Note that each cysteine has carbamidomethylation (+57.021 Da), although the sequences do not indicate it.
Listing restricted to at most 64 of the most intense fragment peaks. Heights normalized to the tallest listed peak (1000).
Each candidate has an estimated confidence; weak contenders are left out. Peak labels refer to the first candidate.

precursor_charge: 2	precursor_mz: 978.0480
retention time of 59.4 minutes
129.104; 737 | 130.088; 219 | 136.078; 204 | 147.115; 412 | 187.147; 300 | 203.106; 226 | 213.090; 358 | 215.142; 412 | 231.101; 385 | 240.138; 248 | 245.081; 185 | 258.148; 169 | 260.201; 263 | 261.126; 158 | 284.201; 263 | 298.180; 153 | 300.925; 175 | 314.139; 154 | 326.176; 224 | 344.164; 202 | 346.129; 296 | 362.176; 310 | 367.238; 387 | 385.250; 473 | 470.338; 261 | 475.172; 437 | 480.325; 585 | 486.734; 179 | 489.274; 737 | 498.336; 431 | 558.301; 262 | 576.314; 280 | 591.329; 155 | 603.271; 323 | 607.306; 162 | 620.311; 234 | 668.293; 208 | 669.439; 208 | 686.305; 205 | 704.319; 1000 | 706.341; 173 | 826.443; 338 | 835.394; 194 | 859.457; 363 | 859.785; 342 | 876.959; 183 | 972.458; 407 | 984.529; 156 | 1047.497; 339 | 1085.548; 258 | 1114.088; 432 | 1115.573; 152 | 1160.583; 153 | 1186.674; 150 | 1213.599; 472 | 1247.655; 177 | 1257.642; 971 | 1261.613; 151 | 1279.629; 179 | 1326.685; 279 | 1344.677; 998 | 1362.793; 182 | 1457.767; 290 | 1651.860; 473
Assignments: 129.10 -> y1-18; 130.09 -> y1-17; 147.12 -> y1; 187.15 -> a2; 215.14 -> b2; 284.20 -> ILG internal; 298.18 -> ISP internal; 367.24 -> b4-18; 385.25 -> b4; 470.34 -> a5; 480.33 -> b5-18; 486.73 -> y10-18(2+); 489.27 -> y5; 498.34 -> b5; 620.31 -> y6; 1047.50 -> y11; 1160.58 -> y12; 1257.64 -> y13; 1344.68 -> y14; 1457.77 -> y15
Best candidate: TILGLISPLGGNAQMPTSGK
Match probability: 0.99
Calculated mass: 1954.0557 Da
Precursor mass error: +13.1 ppm
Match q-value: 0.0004
Precursor neutral mass: 1954.081 Da
Probable second peptide in the scan: TEDEKTPYTITPDILGALHEDEAMLK (3+, m/z 977.50): 231.10 -> b2; 260.20 -> y2; 346.13 -> b3; 475.17 -> b4; 591.33 -> y5; 603.27 -> b5; 704.32 -> b6; 835.39 -> y7; 972.46 -> y8; 1085.55 -> y9; 1213.60 -> y11; 1279.63 -> b11; 1326.69 -> y12; 1651.86 -> y15

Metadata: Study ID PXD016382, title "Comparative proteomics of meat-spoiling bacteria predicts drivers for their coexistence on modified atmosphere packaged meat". The sample: material: bacterial cells; medium: meat simulation medium; time: exponential growth phase. Enzyme used for proteolysis: trypsin. Run on Q Exactive HF-X, fragmented with HCD.